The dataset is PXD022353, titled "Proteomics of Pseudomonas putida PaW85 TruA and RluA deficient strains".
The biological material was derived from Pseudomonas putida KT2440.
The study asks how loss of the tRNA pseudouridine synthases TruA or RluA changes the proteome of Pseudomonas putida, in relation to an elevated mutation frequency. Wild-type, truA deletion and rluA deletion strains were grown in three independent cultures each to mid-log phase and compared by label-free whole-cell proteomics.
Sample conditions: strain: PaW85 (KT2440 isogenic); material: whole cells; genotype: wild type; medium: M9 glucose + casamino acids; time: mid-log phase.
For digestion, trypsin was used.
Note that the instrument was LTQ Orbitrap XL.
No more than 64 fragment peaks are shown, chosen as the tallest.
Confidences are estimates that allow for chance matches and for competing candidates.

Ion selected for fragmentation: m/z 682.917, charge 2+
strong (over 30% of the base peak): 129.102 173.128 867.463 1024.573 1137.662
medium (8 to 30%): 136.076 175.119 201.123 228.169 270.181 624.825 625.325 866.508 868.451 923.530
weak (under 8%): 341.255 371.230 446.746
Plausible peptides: {"VKLTGPAPLALER": "highly likely, 90%"}
Mods: none; Formula: C62H109N17O17; Calculated mass: 1363.8187 Da; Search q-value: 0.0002
Annotation: 175.12 (y(1)), 228.17 (b(2)), 341.26 (b(3)), 866.51 (y(8)), 923.53 (y(9)), 1024.57 (y(10)), 1137.66 (y(11))